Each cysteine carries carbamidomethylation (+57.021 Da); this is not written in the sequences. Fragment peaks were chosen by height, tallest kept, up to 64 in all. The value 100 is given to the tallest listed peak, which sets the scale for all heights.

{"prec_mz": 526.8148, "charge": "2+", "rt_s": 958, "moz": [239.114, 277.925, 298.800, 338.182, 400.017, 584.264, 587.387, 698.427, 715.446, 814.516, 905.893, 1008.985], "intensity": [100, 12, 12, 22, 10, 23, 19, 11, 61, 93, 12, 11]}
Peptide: THVQVIK[Lactyl]R 0.40; or anything else 0.60
Observed mass: 1051.615 Da
Peak annotations: 587.387 is y4, 715.446 is y5 +Q, 814.516 is y6 +V, 239.114 is b2 +TH, 338.182 is b3 +V, 698.427 is y5-NH3

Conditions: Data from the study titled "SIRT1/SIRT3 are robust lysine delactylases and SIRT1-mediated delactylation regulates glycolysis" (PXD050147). Organism of origin: Homo sapiens. The study asks whether the sirtuins SIRT1 and SIRT3 remove lysine lactylation (Kla) and which proteins they target. Proteins from wild-type, SIRT1 knockout and SIRT3 knockout HepG2 cells were digested, and lactylated or acetylated peptides were enriched with pan-specific antibodies and quantified. enzyme=trypsin. Instrument and fragmentation method: Q Exactive HF, HCD.